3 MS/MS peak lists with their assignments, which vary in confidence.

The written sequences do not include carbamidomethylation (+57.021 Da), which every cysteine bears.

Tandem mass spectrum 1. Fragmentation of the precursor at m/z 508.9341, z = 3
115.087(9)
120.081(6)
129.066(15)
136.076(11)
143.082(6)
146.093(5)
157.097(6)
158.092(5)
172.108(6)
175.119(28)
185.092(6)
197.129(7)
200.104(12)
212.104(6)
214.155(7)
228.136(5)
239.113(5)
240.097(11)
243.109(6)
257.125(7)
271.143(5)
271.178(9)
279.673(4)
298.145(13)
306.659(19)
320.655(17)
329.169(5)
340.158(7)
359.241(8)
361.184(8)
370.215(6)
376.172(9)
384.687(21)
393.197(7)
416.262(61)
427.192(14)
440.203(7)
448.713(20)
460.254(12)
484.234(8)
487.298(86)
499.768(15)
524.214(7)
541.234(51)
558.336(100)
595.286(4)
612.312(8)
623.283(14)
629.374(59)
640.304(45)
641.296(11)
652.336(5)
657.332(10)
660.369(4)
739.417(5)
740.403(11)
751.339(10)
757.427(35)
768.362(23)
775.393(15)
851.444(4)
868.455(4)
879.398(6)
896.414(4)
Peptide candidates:
#1 SPNQNVQQAAAGALR (95%)
Bonds covered: 11 of 14
From protein: Plakophilin-1 (PKP1, Q13835)
Organism: Homo sapiens
Peak labels: 115.09 (internal AA-CO) | 129.07 (internal AG) | 143.08 (internal AA) | 157.10 (a2+) | 158.09 (y1-NH3+) | 172.11 (internal QA-CO) | 175.12 (y1+) | 185.09 (b2+) | 200.10 (internal QA) | 212.10 (internal PN) | 228.14 (internal VQ) | 243.11 (internal NQ) | 257.13 (internal QQ) | 271.14 (a3+) | 271.18 (y2-NH3+) | 279.67 (y6++) | 359.24 (y3+) | 416.26 (y4+) | 427.19 (b4+) | 487.30 (y5+) | 524.21 (b5-NH3+) | 541.23 (b5+) | 558.34 (y6+) | 612.31 (a6+) | 623.28 (b6-NH3+) | 629.37 (y7+) | 640.30 (b6+) | 740.40 (y8-NH3+) | 751.34 (b7-NH3+) | 757.43 (y8+) | 768.36 (b7+) | 868.46 (y9-NH3+) | 879.40 (b8-NH3+) | 896.41 (b8+)

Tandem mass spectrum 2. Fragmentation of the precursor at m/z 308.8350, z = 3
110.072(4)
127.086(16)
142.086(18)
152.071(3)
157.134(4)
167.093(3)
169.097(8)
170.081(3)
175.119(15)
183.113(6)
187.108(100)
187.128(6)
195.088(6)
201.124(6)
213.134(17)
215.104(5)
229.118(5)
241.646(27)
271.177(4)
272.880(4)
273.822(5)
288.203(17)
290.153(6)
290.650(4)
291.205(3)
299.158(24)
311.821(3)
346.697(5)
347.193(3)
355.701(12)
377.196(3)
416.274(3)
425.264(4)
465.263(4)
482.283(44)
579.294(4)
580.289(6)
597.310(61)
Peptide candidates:
#1 DVLDGHLR (99%)
Bonds covered: 6 of 7
From protein: Desmoplakin (DSP, P15924)
Organism: Homo sapiens
Peak labels: 110.07 (immonium H) | 167.09 (internal GH-CO) | 175.12 (y1+) | 187.11 (a2+) | 195.09 (internal GH) | 201.12 (internal LD-CO) | 213.13 (y3++) | 215.10 (b2+) | 229.12 (internal LD) | 241.65 (y4++) | 271.18 (y2-NH3+) | 288.20 (y2+) | 290.15 (y5-H2O++) | 299.16 (y5++) | 346.70 (y6-H2O++) | 355.70 (y6++) | 425.26 (y3+) | 482.28 (y4+) | 579.29 (y5-H2O+) | 580.29 (y5-NH3+) | 597.31 (y5+)

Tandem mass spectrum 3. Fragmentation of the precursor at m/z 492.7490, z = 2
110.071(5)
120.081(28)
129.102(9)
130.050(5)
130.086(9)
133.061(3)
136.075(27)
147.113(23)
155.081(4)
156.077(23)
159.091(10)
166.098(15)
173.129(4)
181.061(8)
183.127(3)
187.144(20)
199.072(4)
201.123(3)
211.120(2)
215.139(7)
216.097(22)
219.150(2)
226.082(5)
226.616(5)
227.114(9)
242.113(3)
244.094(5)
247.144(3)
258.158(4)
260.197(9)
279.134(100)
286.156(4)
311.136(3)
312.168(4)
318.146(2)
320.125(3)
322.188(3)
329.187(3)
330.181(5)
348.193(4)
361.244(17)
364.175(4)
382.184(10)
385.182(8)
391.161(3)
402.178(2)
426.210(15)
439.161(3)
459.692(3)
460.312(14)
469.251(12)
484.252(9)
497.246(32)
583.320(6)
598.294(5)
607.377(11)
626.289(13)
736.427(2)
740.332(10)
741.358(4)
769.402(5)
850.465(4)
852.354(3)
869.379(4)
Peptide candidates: unknown

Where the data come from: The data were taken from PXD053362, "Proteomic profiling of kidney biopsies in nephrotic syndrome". The specimen is from Homo sapiens. Conditions of this sample: material: laser-microdissected kidney biopsy tissue (FFPE); clinical group: idiopathic nephrotic syndrome. The digestion used trypsin. MS instrument: Orbitrap Exploris 480 | fragmentation: HCD.